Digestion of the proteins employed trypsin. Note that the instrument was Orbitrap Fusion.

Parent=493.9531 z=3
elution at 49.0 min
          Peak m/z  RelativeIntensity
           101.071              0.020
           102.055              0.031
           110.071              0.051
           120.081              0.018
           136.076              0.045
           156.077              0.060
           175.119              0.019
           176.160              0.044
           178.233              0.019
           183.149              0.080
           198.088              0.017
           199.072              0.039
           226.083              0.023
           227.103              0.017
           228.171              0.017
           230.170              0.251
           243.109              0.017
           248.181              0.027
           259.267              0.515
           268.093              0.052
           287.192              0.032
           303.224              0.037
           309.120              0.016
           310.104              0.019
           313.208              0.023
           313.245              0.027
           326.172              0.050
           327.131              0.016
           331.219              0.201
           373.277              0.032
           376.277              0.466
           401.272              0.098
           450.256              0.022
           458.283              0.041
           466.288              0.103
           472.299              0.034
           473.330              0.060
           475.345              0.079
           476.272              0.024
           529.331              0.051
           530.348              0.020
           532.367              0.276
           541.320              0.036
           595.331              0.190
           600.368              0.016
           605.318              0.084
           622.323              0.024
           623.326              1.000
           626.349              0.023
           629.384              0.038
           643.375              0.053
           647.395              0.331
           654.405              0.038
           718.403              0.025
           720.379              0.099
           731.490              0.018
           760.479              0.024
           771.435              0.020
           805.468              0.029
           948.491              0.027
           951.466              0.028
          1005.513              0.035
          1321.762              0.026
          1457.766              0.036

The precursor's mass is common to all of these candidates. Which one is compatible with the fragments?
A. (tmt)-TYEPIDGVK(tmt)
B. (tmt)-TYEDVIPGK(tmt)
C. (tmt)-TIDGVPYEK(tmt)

Result: A, (tmt)-TYEPIDGVK(tmt). b and y ions matched: 10 for A, 4 for B and 2 for C.

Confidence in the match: very high, 99%
Explained peaks:
623.326,b3
376.277,y1
647.395,y4
532.367,y3
230.170,whole tag
331.219,b1
595.331,a3
466.288,a2
720.379,b4
605.318,b3-H2O
475.345,y2
326.172,internal PID
136.076,imm. Y
629.384,y4-H2O
303.224,a1
1005.513,b7
102.055,imm. E
948.491,b6
760.479,y5
476.272,b2-H2O
227.103,internal EP